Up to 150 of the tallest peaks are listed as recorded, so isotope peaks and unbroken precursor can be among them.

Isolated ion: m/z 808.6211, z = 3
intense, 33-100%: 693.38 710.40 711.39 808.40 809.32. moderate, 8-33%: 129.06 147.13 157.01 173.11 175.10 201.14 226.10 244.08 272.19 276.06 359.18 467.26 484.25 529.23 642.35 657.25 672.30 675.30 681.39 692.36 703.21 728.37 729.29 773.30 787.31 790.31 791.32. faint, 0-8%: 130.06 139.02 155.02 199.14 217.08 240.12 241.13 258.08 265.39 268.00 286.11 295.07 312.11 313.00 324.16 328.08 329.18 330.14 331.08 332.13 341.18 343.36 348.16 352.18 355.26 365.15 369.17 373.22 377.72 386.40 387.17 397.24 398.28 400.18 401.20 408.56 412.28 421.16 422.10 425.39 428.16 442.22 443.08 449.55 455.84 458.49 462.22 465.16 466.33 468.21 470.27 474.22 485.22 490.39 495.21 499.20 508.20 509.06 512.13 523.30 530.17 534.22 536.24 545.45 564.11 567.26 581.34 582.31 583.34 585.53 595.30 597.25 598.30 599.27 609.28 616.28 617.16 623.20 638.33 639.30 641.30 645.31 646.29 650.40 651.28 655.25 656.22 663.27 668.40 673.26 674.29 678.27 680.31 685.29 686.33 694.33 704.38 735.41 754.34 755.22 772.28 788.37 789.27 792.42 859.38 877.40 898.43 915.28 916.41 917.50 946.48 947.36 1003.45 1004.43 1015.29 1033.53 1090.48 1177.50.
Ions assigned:
y1: 147.13
y2: 276.06
y4: 534.22
b2: 201.14
b3: 272.19
b4: 442.22
b5: 529.23
b6: 616.28
b7: 703.21
b8: 790.31
b9: 877.40
y1-H2O: 129.06
b8-NH3: 773.30
b21-H3PO4^2: 1090.48
a2: 173.11
a3: 244.08
a7: 675.30
b5 iso1: 530.17
b7 iso1: 704.38
Candidate: AEAK(ac)SSSSSSSSS(ph)SEDS(ph)SEEEK (15%); or AEAK(ac)SSSSSSSS(ph)SSEDS(ph)SEEEK (15%); or AEAK(ac)SSSSSSSSSS(ph)EDS(ph)SEEEK (15%); or AEAK(ac)SSSSSSSSSS(ph)EDSS(ph)EEEK (10%)
Observed mass: 2422.841 Da

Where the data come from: The sample derives from Mus musculus. Recorded on Orbitrap Fusion Lumos. Expect fragment mass errors of up to 0.5 m/z.